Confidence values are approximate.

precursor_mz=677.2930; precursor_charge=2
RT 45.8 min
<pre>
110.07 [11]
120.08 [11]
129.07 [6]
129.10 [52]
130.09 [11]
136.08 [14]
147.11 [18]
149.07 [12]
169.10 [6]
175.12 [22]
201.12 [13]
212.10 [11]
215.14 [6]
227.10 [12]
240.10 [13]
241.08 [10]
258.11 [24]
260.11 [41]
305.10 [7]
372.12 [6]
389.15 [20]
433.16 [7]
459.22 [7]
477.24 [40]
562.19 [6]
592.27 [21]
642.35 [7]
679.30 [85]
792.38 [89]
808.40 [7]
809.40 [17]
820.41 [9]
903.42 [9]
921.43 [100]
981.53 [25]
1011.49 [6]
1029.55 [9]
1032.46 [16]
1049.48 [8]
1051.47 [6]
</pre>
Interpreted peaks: 175.12 y1 +R; 477.24 y4 +QSS; 592.27 y5 +D; 679.30 y6 +S; 792.38 y7 +I; 921.43 y8 +E; 1049.48 y9 +Q; 305.10 b2 +[Acetyl]-MM; 433.16 b3 +Q; 903.42 y8-H2O; 1032.46 y9-NH3; 201.12 int. IS; 240.10 int. QE-H2O; 258.11 int. QE; 260.11 int. MQ; 389.15 int. MQE
Potential peptides:
#1 [Acetyl]-MMQEISDQSSR, 99%
Mods: acetylation on the N-terminus
Chemical formula: C52H88N16O22S2
Theoretical neutral mass: 1352.5701 Da
Precursor mass error: +1.0 ppm
Intensity explained: 64%
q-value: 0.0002
From protein: Ceramide kinase isoform X1 (LOC408315, A0A7M7R2C6)
Protein positions: 1-11
Organism: Apis mellifera
Precursor neutral mass: 1352.571 Da

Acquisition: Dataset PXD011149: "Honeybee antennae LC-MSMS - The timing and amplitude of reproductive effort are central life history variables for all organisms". The sample material stems from Apis mellifera. Proteolysis: trypsin. The mass spectrometer was Q Exactive.